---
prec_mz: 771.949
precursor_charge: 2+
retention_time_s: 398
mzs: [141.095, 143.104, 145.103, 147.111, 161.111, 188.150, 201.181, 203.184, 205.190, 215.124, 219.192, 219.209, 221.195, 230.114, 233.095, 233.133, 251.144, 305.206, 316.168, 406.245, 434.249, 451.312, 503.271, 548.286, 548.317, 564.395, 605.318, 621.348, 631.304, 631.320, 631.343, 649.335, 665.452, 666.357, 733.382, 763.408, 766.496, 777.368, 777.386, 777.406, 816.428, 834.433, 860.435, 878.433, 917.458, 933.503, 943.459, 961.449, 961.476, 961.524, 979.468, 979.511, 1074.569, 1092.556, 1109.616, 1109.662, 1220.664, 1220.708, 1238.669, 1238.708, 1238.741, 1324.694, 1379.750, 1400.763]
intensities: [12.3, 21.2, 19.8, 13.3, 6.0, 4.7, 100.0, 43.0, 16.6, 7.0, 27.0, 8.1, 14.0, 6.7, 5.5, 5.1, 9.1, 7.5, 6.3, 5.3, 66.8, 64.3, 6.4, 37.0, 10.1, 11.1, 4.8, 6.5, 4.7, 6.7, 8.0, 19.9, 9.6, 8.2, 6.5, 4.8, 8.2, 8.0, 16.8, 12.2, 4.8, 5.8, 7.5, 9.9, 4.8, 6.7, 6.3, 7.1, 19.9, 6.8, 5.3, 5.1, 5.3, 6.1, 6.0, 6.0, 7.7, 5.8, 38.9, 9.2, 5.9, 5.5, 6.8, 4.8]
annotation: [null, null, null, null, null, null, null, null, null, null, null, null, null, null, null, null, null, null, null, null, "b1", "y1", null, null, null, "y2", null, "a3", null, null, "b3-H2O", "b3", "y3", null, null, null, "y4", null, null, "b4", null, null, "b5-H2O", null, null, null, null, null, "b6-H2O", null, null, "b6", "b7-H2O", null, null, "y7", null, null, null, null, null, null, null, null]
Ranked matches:
  (+304.21)-ENTQTTIK(+304.21) | 0.99
PTMs: an iTRAQ 8-plex tag on the N-terminus and an iTRAQ 8-plex tag on K8
Chemical formula: C52[13C]14H115N17[15N]2O22
Monoisotopic mass: 1541.8874 Da
Explained intensity: 29%
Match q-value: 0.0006

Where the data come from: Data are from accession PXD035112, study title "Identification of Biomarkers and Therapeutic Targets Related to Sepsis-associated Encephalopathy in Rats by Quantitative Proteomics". organism=Rattus norvegicus. Recorded for this sample: strain: Sprague-Dawley; material: whole brain tissue; time: 24 h after surgery; mixed groups: cecal ligation and puncture sepsis and sham surgery. Digested with trypsin. The spectra were recorded on TripleTOF 5600.